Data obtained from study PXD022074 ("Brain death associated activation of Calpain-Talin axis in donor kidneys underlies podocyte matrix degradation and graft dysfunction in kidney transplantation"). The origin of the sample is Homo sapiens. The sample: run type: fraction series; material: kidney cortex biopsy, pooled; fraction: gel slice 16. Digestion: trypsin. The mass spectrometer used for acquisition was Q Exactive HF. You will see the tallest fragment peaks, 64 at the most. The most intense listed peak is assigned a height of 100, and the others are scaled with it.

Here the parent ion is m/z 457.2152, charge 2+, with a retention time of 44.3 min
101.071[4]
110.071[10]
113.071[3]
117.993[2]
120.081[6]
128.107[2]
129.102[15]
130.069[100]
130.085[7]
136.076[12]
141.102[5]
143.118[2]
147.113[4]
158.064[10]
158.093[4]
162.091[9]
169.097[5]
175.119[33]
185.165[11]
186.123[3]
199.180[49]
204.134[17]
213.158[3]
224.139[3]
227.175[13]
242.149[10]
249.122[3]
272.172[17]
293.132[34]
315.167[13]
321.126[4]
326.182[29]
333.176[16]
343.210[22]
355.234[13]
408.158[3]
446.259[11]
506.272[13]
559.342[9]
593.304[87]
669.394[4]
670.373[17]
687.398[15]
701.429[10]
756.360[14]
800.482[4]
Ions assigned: 175.119 is y1 +R, 343.210 is y3 +PA, 506.272 is y4 +Y, 593.304 is y5 +S, 756.360 is y6 +Y, 158.064 is b1 +(+26.02)-M, 321.126 is b2 +Y, 408.158 is b3 +S, 158.093 is y1-NH3, 326.182 is y3-NH3, 130.069 is a1, 293.132 is a2, 141.102 is internal PA-CO, 169.097 is internal PA, 136.076 is Y immonium
Best match: (+26.02)-MYSYPAR (prob. 85%)
Modified residues: an acetaldehyde adduct on the N-terminus; Theoretical neutral mass: 912.4164 Da; Precursor error: -0.6 ppm; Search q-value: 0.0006; Organism: Homo sapiens; Neutral mass: 912.416 Da; Order not shown by the fragments: P5-A6